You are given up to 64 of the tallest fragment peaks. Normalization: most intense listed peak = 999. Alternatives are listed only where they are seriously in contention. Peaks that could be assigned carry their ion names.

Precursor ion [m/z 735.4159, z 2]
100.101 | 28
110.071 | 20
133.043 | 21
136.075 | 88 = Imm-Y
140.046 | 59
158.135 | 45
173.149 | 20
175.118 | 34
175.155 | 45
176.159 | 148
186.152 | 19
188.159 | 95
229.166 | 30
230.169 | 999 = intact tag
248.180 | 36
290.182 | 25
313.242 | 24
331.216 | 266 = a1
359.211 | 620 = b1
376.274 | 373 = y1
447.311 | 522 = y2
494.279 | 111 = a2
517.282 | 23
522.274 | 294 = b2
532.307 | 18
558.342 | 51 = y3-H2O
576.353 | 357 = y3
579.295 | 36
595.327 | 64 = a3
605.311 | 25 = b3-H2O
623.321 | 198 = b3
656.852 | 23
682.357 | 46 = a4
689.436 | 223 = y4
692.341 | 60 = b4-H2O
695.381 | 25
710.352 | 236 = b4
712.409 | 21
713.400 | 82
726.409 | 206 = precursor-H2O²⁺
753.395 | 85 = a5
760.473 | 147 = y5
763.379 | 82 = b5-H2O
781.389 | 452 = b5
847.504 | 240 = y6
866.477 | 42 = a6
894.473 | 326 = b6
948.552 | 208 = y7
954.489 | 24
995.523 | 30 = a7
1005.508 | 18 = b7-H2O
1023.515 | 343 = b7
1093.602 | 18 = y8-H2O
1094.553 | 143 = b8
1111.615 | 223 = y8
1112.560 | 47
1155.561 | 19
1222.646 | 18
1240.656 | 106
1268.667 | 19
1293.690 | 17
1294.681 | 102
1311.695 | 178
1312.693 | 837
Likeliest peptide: (+229.16)-EYTSAIEAK(+229.16) [near certain]
PTMs: a TMT 6/10/11-plex tag on the N-terminus and a TMT 6/10/11-plex tag on K9
Backbone bonds with an ion: 8 of 8
From protein: Prohibitin (NEMVEDRAFT_v1g242223, A7S1L7)
Position in protein: 191-199
Species: Nematostella vectensis
Order taken from the database: none

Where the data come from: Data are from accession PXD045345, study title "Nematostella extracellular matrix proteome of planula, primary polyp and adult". Sample organism: Nematostella vectensis. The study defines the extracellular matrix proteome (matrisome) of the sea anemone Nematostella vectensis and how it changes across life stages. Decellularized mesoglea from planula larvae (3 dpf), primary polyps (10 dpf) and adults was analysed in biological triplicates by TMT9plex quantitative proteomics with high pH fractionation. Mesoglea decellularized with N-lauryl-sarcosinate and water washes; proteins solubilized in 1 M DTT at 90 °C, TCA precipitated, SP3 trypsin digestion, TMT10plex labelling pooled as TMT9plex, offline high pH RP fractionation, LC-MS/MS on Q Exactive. Conditions of this sample: material: decellularized mesoglea (extracellular matrix). The proteins were cleaved with trypsin. Instrument | Q Exactive.